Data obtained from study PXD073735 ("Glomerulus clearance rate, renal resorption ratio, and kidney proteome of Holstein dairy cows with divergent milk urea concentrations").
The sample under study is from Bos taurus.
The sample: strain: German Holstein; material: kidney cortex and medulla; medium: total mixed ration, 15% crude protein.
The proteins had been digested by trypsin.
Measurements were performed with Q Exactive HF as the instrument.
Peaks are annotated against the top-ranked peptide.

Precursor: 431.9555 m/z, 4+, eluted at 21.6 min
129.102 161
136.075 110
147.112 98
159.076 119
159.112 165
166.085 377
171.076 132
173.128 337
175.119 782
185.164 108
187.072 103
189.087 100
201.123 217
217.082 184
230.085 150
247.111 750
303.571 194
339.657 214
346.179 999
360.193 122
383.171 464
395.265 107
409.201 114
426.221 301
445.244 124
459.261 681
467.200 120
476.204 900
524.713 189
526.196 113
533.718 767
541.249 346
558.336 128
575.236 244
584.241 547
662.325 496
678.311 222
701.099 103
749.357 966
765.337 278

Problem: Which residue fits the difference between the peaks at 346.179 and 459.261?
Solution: The gap equals 113.082 and corresponds to leucine or isoleucine (L/I), which has a residue mass of 113.084.

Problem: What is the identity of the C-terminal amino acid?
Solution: Arginine, written R.

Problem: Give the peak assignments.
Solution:
* 159.076 = internal GE-CO
* 173.128 = internal VT-CO
* 175.119 = y1
* 187.072 = internal GE
* 189.087 = internal TD-CO
* 201.123 = internal VT
* 217.082 = internal TD
* 247.111 = b2
* 339.657 = y5(2+)
* 346.179 = b3
* 360.193 = internal M(ox)VI
* 383.171 = y6(2+)
* 395.265 = b4-CH4SO
* 426.221 = y3
* 459.261 = b4
* 467.200 = y8-H2O(2+)
* 476.204 = y8(2+)
* 524.713 = y9-H2O(2+)
* 533.718 = y9(2+)
* 541.249 = y4
* 558.336 = b5
* 575.236 = y10-H2O(2+)
* 584.241 = y10(2+)
* 678.311 = y5
* 765.337 = y6

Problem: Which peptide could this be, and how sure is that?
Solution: VM(ox)VIVTDGESHDNHR, probability 0.99

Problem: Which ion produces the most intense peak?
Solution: m/z 346.179 = b3; the first 3 residues (VMV), charge 1+.